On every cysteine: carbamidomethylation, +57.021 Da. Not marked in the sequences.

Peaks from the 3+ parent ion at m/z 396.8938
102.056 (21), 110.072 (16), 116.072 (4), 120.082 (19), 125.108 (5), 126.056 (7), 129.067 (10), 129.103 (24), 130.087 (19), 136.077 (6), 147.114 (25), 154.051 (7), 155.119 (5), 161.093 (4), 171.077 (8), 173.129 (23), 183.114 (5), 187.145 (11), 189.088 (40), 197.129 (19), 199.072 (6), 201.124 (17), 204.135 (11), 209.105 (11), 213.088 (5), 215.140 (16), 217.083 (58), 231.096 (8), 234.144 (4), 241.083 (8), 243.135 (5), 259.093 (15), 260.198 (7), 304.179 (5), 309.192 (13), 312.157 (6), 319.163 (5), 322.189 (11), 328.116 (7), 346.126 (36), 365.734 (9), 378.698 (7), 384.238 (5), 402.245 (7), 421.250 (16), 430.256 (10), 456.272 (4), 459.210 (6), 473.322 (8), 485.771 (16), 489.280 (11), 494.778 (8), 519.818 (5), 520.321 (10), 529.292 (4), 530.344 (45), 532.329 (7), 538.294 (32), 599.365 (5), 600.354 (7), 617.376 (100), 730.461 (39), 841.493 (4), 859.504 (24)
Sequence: LSEELSGGRLK
Confidence in the match: 98%
Lower-ranked matches: none
Modified residues: none
Theoretical neutral mass: 1187.6510 Da
Cleavages seen: 9 of 10
Measured neutral mass: 1187.660 Da
Residues whose order the peaks leave open: G8-R9
Annotation: E immonium at 102.056, y1-H2O at 129.103, y1-NH3 at 130.087, y1 at 147.114, a2 at 173.129, b2-H2O at 183.114, SE-CO internal at 189.088, SE-H2O internal at 199.072, b2 at 201.124, EL-CO internal at 215.140, SE internal at 217.083, EE-H2O internal at 241.083, EL internal at 243.135, EE internal at 259.093, y2 at 260.198, y6++ at 309.192, b3-H2O at 312.157, SEE-H2O internal at 328.116, SEE internal at 346.126, y7++ at 365.734, GGRL internal at 384.238, y8-H2O++ at 421.250, y8++ at 430.256, b4 at 459.210, y4 at 473.322, y9-H2O++ at 485.771, y9++ at 494.778, y10-H2O++ at 529.292, y5 at 530.344, y10++ at 538.294, y6-H2O at 599.365, y6-NH3 at 600.354, y6 at 617.376, y7 at 730.461, y8-H2O at 841.493, y8 at 859.504

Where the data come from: The sample comes from Homo sapiens. Sample conditions: method: Q Exactive, LC-MS/MS. Peptides were generated by digestion with trypsin. Precursors were fragmented using HCD.